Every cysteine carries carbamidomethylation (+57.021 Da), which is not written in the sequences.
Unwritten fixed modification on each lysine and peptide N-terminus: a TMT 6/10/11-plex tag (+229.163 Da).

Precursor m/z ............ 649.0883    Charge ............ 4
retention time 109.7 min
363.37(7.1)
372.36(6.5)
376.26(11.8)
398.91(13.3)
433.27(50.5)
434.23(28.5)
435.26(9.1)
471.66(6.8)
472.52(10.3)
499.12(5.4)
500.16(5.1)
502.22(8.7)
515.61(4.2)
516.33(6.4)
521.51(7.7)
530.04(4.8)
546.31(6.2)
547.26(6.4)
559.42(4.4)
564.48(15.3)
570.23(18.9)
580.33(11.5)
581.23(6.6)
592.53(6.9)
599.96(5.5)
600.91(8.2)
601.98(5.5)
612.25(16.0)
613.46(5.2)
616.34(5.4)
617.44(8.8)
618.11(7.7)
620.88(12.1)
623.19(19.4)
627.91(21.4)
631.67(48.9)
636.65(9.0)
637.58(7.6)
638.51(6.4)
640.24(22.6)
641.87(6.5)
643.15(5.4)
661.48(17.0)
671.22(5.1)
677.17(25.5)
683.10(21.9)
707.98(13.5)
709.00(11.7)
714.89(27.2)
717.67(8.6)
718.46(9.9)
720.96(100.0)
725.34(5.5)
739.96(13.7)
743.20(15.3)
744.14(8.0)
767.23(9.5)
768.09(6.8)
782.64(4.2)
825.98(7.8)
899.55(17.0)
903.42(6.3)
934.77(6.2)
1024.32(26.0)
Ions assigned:
499.12  y4
743.20  y6
903.42  y7
636.65  y10 2+
825.98  y13 2+
899.55  y14 2+
612.25  b4
661.48  b10 2+
744.14  y6 13C
Proposed peptides:
1. GLVLIAFSQYLQQCPFDEHV, probability 99%
Modified residues: only the fixed ones
Monoisotopic mass: 2592.3249 Da
Error: -0.3 ppm
Matched intensity: 12%
Source protein: Albumin (ALB, P02769)
Position in protein: 45-64
Protein's organism: Bos taurus
Peptide ends: one end was not made by the enzyme
Residues the ladder does not order: G1-L4, I5-A6, S8-Y10, L11-Q13, P15-F16, D17-V20

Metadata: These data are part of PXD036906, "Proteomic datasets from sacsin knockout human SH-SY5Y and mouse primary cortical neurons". The origin of the sample is Mus musculus. The peptides result from digestion with trypsin. Peptide fragmentation: CID. Fragment tolerance: 0.5 m/z.